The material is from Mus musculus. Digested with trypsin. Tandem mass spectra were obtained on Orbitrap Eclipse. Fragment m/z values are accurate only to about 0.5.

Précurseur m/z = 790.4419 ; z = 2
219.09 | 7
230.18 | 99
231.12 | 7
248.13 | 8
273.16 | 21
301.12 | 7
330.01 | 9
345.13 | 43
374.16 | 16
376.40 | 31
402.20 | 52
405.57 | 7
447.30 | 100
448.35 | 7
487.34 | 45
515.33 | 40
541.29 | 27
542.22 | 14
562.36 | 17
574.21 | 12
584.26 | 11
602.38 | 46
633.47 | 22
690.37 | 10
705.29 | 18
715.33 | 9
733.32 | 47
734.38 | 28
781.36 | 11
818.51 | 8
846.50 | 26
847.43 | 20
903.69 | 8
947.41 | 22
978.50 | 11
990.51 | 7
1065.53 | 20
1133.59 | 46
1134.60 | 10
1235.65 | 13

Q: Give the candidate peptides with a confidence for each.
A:
#1 (tmt)-DGISMLTADAK(tmt) (prob. 99%)

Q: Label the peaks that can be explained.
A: y1 = 376.40, y2 = 447.30, y3 = 562.36, y4 = 633.47, y5 = 734.38, y7 = 978.50, y8 = 1065.53, y10 = 1235.65, b1 = 345.13, b2 = 402.20, b3 = 515.33, b4 = 602.38, b5 = 733.32, b6 = 846.50, b7 = 947.41, b9 = 1133.59, b4-18 = 584.26, b5-18 = 715.33, a2 = 374.16, a3 = 487.34, a6 = 818.51, a8 = 990.51, parent-18^2+ = 781.36, y2 isotope = 448.35, b9 isotope = 1134.60

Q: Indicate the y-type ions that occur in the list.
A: y1, y2, y3, y4, y5, y7, y8 and y10.

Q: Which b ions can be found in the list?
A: b1, b2, b3, b4, b5, b6, b7 and b9.

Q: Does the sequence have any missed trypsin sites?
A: Count: 0.